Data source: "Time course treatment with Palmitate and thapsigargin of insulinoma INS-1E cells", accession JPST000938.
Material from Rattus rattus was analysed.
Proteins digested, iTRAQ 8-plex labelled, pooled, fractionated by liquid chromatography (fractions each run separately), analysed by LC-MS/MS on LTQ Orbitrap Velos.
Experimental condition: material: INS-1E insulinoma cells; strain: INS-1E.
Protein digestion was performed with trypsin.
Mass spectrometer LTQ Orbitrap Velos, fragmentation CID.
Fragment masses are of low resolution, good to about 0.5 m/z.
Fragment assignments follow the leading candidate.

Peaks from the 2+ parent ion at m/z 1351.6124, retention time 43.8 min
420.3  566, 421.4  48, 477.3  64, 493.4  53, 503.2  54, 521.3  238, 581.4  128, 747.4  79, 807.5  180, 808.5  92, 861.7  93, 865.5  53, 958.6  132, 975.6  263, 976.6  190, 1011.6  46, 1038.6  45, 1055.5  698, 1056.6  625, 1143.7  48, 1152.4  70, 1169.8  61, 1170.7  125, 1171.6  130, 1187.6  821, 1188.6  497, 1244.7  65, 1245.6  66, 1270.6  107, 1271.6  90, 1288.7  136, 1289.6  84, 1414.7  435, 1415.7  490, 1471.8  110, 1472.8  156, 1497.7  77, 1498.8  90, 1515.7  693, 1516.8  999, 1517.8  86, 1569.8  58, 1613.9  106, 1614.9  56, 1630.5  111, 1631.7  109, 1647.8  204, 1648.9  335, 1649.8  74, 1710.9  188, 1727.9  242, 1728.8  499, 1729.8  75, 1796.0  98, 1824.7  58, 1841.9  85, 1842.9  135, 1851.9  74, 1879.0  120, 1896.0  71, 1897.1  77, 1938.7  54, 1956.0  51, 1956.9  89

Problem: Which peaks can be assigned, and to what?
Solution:
y4: 581.4
y6 +PE: 807.5
y8 +FT: 1055.5
y11 +PFD: 1414.7
y12 +T: 1515.7
y14 +PD: 1727.9
y15 +N: 1841.9
y16 +N: 1956.0
b1 +[+304.2054]-D: 420.3
b2 +T: 521.3
b4 +PE: 747.4
b6 +NN: 975.6
b8 +PD: 1187.6
b9 +T: 1288.7
b12 +PFD: 1647.8
b14 +FT: 1896.0
y8-NH3: 1038.6
y9-H2O: 1152.4
y12-H2O: 1497.7
y12-NH3: 1498.8
y14-NH3: 1710.9
y15-NH3: 1824.7
b2-H2O: 503.2
b6-NH3: 958.6
b8-H2O: 1169.8
b9-H2O: 1270.6
b14-NH3: 1879.0
a2: 493.4
b8-NH3 or y9: 1170.7
b1 iso1: 421.4
y6 iso1: 808.5
b6 iso1: 976.6
b8 iso1: 1188.6
b9 iso1: 1289.6
b14 iso1: 1897.1

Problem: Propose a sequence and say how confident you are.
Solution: {"[+304.2054]-DTPENNPDTPFDFTPENYER": "99%"}

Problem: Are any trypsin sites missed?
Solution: Zero missed sites.

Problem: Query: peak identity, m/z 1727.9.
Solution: Peak m/z 1727.9 -> y14: the last 14 residues (PDTPFDFTPENYER), charge 1+.

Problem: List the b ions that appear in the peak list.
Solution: b1, b2, b4, b6, b8, b9, b12 and b14.